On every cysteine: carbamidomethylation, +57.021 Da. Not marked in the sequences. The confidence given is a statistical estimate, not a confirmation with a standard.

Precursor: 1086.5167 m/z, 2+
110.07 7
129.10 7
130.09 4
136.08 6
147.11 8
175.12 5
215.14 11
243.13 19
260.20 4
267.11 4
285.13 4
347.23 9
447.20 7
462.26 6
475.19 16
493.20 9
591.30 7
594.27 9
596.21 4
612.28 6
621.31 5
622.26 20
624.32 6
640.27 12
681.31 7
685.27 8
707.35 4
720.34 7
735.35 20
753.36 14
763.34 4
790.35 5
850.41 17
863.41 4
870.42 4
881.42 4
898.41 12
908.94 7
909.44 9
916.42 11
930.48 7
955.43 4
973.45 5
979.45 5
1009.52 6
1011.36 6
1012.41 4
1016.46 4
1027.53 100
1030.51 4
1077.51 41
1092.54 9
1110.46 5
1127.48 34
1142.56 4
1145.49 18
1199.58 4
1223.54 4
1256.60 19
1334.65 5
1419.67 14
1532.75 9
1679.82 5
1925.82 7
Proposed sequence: EPEHFLYGGDPPLEEDSLK
ID confidence: high, 99%
Mods: none
Elemental formula: C98H142N22O34
Calculated mass: 2171.0059 Da
Bonds covered: 15 of 18
Protein match: Protein prune homolog 2 (PRUNE2, Q8WUY3)
Position in protein: 2368-2386
Taxon: Homo sapiens
Neutral mass: 2171.019 Da
Order not shown by the fragments: E1-E3, P12-L13
Peak labels: 110.07 is imm(H); 129.10 is y1-H2O; 130.09 is y1-NH3; 136.08 is imm(Y); 147.11 is y1; 215.14 is int LE-CO; 243.13 is int LE; 260.20 is y2; 267.11 is int EH; 285.13 is int HF; 347.23 is y3; 462.26 is y4; 475.19 is b4-H2O; 493.20 is b4; 591.30 is y5; 612.28 is a5; 622.26 is b5-H2O; 624.32 is int PEHFL; 640.27 is b5; 681.31 is int PPLEED; 720.34 is y6; 735.35 is b6-H2O; 753.36 is b6; 898.41 is b7-H2O; 908.94 is y16++; 909.44 is y16++ iso1; 916.42 is b7; 930.48 is y8; 955.43 is b8-H2O; 973.45 is b8; 1009.52 is y9-H2O; 1027.53 is y9; 1077.51 is p-H2O++; 1127.48 is b10-H2O; 1142.56 is y10; 1145.49 is b10; 1199.58 is y11; 1256.60 is y12; 1419.67 is y13; 1532.75 is y14; 1679.82 is y15

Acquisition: The analysed material came from Homo sapiens. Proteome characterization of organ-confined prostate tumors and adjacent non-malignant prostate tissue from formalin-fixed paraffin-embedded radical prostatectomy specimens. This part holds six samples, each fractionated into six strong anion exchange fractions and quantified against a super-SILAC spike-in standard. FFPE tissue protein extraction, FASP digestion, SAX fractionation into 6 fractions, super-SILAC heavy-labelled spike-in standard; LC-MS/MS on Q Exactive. Conditions of this sample: material: prostate tissue, FFPE radical prostatectomy; extract: whole cell protein extract, FASP digest; method: super-SILAC spike-in, SAX fractionation, Q Exactive. Proteins were subjected to digestion with trypsin. Peptides were fragmented with HCD.